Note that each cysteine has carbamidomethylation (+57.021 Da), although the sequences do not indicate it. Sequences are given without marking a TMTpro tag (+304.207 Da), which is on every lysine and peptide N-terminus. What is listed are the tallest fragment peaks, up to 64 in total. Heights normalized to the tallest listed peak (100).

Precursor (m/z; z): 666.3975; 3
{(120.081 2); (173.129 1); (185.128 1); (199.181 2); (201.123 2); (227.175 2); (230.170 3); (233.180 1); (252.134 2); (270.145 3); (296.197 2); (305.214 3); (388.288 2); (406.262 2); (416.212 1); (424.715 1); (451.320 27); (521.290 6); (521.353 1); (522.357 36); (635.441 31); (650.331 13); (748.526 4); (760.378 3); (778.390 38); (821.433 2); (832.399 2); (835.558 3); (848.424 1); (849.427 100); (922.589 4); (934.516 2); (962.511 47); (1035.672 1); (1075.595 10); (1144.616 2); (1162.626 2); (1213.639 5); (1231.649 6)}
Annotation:
451.320	y1
522.357	y2
635.441	y3
748.526	y4
835.558	y5
922.589	y6
1035.672	y7
406.262	b1
521.290	b2
650.331	b3
778.390	b4
849.427	b5
962.511	b6
1075.595	b7
1162.626	b8
760.378	b4-H2O
832.399	b5-NH3
1144.616	b8-H2O
1231.649	b9-H2O
821.433	a5
934.516	a6
173.129	int. LS-CO
185.128	int. AL
199.181	int. LL-CO
201.123	int. LS
227.175	int. LL
305.214	cleaved tag
Plausible peptides: {"TDEQALLSSILAK": 0.99}
PTMs: only the fixed ones
Theoretical neutral mass: 1996.1702 Da
Precursor error: +0.3 ppm
Protein match: Ragulator complex protein LAMTOR1 (LAMTOR1, A0A9F5IL10)
Protein's organism: Python bivittatus
Neutral mass: 1996.171 Da

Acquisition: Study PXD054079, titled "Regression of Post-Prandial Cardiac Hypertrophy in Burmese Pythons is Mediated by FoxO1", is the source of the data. organism=Python bivittatus. Experimental condition: material: heart ventricle tissue; mixed: pooled feeding timepoints (TMT multiplex). The digest was prepared with trypsin. Data were collected on Q Exactive HF-X. Multiply charged fragments may be listed at their singly charged m/z, since the data were charge-deconvoluted.